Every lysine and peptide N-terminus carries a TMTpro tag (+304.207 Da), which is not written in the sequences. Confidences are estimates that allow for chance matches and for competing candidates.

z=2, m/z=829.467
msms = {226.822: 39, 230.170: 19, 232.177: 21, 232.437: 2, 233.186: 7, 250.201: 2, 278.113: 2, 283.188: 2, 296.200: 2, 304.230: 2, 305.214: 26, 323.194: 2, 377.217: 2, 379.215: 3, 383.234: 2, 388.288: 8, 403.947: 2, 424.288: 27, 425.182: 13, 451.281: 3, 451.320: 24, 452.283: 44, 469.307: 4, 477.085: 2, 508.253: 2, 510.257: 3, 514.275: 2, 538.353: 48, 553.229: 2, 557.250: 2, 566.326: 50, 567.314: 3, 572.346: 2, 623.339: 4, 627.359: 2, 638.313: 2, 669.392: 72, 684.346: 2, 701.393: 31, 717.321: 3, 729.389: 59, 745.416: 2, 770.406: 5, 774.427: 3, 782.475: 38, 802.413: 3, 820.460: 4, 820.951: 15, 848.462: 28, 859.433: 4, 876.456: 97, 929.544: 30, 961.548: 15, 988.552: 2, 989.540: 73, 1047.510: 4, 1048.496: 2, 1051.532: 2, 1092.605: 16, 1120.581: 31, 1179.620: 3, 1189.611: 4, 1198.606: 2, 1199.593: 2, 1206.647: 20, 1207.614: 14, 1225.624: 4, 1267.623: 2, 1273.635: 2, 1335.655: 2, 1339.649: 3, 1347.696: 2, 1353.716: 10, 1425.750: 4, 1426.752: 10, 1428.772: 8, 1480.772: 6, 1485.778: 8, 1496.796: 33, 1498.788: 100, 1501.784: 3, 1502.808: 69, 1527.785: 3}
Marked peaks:
451.32 y1
538.35 y2
669.39 y3
782.48 y4
929.54 y5
1092.61 y6
1206.65 y7
452.28 b1
566.33 b2
729.39 b3
876.46 b4
989.54 b5
1120.58 b6
1207.61 b7
859.43 b4-NH3
1189.61 b7-H2O
424.29 a1
701.39 a3
848.46 a4
961.55 a5
1179.62 a7
820.46 precursor-H2O++
820.95 precursor-NH3++
278.11 NY internal
425.18 NYF internal
305.21 intact tag
Top hit: FNYFIMSK
Posterior probability: 99%
Close rivals: nothing close
Calculated mass: 1656.9195 Da
Cleavages seen: 7 of 7
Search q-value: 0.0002
Precursor neutral mass: 1656.919 Da

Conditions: Proteins were subjected to digestion with trypsin. The mass spectrometer used for acquisition was Orbitrap Fusion Lumos.